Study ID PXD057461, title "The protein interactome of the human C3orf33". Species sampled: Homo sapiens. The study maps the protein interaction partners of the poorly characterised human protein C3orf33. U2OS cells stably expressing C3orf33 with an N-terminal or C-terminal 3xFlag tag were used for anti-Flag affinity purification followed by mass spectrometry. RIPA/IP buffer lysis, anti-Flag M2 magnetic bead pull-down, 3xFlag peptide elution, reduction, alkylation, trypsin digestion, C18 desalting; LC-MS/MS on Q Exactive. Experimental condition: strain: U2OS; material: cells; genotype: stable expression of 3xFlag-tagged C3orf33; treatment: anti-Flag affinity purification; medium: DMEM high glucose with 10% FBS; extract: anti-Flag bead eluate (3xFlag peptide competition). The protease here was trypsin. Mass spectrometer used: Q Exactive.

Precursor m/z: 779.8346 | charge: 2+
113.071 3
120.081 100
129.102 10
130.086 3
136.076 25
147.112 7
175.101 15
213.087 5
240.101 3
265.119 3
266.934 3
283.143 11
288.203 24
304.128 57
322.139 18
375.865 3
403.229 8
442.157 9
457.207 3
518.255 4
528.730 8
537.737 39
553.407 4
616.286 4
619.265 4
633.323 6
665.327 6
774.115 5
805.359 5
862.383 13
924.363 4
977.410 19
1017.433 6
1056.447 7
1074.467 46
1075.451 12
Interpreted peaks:
- Imm-F, 120.081
- y1-H2O, 129.102
- y1-NH3, 130.086
- Imm-Y, 136.076
- y1, 147.112
- internal PD, 213.087
- b3-H2O, 304.128
- b3, 322.139
- internal PDGGD, 442.157
- y10-H2O^2, 528.730
- y10^2, 537.737
- y5-NH3, 616.286
- y11^2, 619.265
- y5, 633.323
- y7, 805.359
- y8, 862.383
- y9, 977.410
- y10-H2O, 1056.447
- y10, 1074.467
Suggested sequence: SSFYPDGGDQE(+57.02)TAK
Posterior probability: 0.70
Other candidates: none